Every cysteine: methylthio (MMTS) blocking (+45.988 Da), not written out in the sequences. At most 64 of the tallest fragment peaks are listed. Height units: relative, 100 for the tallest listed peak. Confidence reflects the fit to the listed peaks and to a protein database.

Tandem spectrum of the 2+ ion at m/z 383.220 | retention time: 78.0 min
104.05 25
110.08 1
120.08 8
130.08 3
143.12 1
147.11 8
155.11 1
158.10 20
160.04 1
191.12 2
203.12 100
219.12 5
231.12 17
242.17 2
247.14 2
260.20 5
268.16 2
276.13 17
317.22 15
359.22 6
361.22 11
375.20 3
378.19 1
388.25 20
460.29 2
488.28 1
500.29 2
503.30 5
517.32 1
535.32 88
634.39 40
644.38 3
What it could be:
* MVFAGLK (prob. 0.80)
* MVFAGIK (prob. 0.15)
Neutral mass: 764.425 Da
Fragment annotation (first sequence): 203.12 a2, 535.32 y5, 634.39 y6, 104.05 imm M, 388.25 y4, 231.12 b2, 276.13 int. FAG, 317.22 y3, 147.11 y1, 120.08 imm F, 260.20 y2, 375.20 int. VFAG, 130.08 y1-NH3, 247.14 int. VF, 378.19 b3

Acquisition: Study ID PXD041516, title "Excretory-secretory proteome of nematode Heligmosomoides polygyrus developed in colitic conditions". Sampled organism(s): Heligmosomoides polygyrus bakeri. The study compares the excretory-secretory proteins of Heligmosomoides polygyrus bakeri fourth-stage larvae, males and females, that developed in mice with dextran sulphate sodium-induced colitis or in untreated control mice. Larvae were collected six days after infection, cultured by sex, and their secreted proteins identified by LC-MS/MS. Experimental condition: material: excretory-secretory products; time: L4 stage (6 days post infection). The sample was digested using trypsin. Analysis was carried out on LTQ Orbitrap Elite.